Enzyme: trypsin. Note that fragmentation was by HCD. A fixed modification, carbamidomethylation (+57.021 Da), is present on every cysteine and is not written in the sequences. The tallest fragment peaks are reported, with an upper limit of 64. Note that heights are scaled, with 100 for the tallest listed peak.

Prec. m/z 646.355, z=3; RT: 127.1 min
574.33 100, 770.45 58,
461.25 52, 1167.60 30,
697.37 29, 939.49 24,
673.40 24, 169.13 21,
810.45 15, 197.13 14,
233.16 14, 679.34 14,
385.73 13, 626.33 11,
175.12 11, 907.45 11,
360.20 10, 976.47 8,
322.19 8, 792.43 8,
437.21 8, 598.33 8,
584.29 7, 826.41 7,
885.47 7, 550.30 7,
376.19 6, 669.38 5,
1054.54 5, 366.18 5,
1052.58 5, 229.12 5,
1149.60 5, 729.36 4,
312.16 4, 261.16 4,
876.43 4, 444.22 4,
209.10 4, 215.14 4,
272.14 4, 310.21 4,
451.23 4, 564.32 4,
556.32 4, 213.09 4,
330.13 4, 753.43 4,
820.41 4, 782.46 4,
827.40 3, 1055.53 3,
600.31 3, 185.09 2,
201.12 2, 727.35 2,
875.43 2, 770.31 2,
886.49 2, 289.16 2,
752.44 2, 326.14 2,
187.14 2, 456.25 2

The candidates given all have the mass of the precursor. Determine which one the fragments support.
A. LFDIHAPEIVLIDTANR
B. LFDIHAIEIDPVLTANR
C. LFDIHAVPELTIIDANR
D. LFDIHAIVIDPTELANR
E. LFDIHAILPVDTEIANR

Which one? B, LFDIHAIEIDPVLTANR. Looking at matched b and y ions, we get 8 for A, 17 for B, 7 for C, 8 for D and 8 for E.

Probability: 99%
Peak annotations: y1 (175.12) | y2 (289.16) | y3 (360.20) | y4 (461.25) | y5 (574.33) | y6 (673.40) | y7 (770.45) | y7^2+ (385.73) | y8 (885.47) | b2 (261.16) | b3 (376.19) | b5 (626.33) | b6 (697.37) | b7 (810.45) | b8 (939.49) | b9 (1052.58) | b10 (1167.60) | y2-NH3 (272.14) | y4-NH3 (444.22) | y5-H2O (556.32) | y7-H2O (752.44) | y7-NH3 (753.43) | b10-H2O (1149.60) | a2 (233.16) | a5 (598.33) | a6 (669.38) | a7 (782.46) | int. PV-CO (169.13) | int. DP-CO (185.09) | int. LT-CO (187.14) | int. PV (197.13) | int. DI-CO (201.12) | int. HA (209.10) | int. DP (213.09) | int. LT (215.14) | int. DI (229.12) | int. PVL (310.21) | int. DPV (312.16) | int. IHA (322.19) | int. DIH (366.18) | int. DIHA (437.21) | int. HAIE (451.23)